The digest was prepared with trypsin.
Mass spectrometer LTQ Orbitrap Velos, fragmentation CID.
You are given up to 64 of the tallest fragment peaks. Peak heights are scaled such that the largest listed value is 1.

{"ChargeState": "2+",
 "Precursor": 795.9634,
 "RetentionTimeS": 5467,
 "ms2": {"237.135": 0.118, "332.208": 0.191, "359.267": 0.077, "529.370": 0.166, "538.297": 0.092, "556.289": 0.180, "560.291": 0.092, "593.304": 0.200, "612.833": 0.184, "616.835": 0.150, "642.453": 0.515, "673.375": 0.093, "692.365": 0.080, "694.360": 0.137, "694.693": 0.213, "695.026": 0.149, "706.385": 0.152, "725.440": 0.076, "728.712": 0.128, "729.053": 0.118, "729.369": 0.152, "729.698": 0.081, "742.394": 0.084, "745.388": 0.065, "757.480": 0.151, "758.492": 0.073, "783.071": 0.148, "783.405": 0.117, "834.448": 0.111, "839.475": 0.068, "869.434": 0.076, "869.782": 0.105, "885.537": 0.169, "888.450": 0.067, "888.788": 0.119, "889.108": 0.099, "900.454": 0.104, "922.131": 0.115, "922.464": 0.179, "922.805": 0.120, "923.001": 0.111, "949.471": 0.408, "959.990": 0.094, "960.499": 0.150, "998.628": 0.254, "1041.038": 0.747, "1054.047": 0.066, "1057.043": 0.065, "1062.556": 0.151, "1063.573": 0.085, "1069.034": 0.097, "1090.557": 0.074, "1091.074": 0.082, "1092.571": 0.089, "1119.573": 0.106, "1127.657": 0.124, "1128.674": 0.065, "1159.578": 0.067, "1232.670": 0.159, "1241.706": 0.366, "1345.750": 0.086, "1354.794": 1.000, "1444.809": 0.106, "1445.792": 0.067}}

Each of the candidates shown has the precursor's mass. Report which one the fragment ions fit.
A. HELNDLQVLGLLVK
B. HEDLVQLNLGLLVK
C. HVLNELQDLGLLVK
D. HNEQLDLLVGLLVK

The answer is C. Number of matched b and y ions: 12 for A, 12 for B, 22 for C and 10 for D.

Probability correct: 99%
Explained peaks:
* 237.135 = b2
* 332.208 = b3-H2O
* 359.267 = y3
* 529.370 = y5
* 560.291 = b10²⁺
* 593.304 = b5
* 616.835 = b11²⁺
* 642.453 = y6
* 673.375 = b12²⁺
* 706.385 = b6
* 757.480 = y7
* 834.448 = b7
* 885.537 = y8
* 949.471 = b8
* 998.628 = y9
* 1062.556 = b9
* 1119.573 = b10
* 1127.657 = y10
* 1232.670 = b11
* 1241.706 = y11
* 1345.750 = b12
* 1354.794 = y12
* 1444.809 = b13